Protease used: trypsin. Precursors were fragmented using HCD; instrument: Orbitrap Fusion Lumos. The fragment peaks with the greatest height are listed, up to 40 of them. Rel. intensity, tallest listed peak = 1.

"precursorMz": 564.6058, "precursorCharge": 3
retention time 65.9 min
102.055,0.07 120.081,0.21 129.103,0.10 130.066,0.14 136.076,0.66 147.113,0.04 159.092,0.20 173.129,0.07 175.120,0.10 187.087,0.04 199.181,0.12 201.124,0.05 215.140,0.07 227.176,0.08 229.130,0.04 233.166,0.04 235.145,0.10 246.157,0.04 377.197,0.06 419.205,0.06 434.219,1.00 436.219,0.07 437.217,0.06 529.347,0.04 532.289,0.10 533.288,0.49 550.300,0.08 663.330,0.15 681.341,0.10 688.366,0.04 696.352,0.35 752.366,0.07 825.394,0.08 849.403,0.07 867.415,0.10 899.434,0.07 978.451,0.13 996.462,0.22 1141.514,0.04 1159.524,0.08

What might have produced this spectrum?
ELGHIMWEYVGMAR
Confidence: 99%

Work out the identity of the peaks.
[(434.22, "y4"), (136.08, "Imm-Y"), (533.29, "y5"), (696.35, "y6"), (996.46, "b8"), (159.09, "Imm-W"), (663.33, "b6-H2O"), (978.45, "b8-H2O"), (532.29, "b5-H2O"), (175.12, "y1"), (681.34, "b6"), (867.42, "b7"), (825.39, "y7"), (1159.52, "b9"), (550.30, "b5"), (849.40, "b7-H2O"), (102.06, "a1"), (215.14, "a2"), (377.20, "y3"), (419.21, "b4-H2O"), (437.22, "b4"), (246.16, "y2"), (1141.51, "b9-H2O"), (229.13, "y2-NH3")]

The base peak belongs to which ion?
The peak at m/z 434.219 belongs to y4, i.e. the last 4 residues (GMAR), charge 1+.